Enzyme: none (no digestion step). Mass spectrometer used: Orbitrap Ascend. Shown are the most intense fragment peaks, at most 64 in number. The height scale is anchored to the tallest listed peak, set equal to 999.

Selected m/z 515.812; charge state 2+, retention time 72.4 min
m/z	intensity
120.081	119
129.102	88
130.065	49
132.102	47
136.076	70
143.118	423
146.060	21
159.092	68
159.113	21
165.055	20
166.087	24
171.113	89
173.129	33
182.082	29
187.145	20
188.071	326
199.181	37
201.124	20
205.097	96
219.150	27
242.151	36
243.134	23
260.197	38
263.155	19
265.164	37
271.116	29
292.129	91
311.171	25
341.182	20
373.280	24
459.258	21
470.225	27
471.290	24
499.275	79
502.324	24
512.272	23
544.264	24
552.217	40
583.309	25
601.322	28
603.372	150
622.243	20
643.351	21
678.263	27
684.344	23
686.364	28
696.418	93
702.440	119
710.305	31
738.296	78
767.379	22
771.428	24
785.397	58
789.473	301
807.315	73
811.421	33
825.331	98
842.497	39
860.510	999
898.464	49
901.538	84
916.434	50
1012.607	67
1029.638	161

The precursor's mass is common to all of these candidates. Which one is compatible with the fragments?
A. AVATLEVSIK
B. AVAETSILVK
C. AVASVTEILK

AVASVTEILK, option C.

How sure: 99%
Ions assigned:
  260.197 y2
  373.280 y3
  502.324 y4
  603.372 y5
  702.440 y6
  789.473 y7
  860.510 y8
  171.113 b2
  242.151 b3
  771.428 b8
  129.102 y1-H2O
  842.497 y8-H2O
  471.290 y9-H2O++
  311.171 b4-H2O
  143.118 a2
  173.129 VT-CO internal
  201.124 VT internal
  243.134 EI internal